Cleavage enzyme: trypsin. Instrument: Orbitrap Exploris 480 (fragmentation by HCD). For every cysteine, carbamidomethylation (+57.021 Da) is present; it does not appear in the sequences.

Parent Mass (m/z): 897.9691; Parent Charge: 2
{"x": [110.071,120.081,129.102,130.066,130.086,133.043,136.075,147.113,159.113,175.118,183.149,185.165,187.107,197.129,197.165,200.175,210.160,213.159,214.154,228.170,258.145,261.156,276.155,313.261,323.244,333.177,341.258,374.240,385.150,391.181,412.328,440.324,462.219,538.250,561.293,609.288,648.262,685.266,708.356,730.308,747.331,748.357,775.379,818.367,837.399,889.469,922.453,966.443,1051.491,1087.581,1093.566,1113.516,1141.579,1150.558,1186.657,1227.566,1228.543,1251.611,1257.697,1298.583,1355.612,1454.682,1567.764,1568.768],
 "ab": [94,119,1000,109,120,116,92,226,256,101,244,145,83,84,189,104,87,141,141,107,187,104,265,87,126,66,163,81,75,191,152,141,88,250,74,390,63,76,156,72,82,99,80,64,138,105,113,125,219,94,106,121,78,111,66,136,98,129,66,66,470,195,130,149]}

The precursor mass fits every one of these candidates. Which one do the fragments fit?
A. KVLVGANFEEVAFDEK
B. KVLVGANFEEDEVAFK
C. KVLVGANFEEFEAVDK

A

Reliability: firm, 99%
Explained peaks:
120.081 → imm. F
129.102 → y1-H2O
130.086 → y1-NH3
147.113 → y1
185.165 → internal VL-CO
200.175 → a2
210.160 → b2-H2O
213.159 → internal VL
228.170 → b2
258.145 → y2-H2O
276.155 → y2
313.261 → a3
323.244 → b3-H2O
341.258 → b3
391.181 → y3
412.328 → a4
440.324 → b4
538.250 → y4
609.288 → y5
708.356 → y6
775.379 → y14-H2O²⁺
837.399 → y7
966.443 → y8
1087.581 → b10
1113.516 → y9
1186.657 → b11
1227.566 → y10
1257.697 → b12
1298.583 → y11
1355.612 → y12
1454.682 → y13
1567.764 → y14
1568.768 → y14+i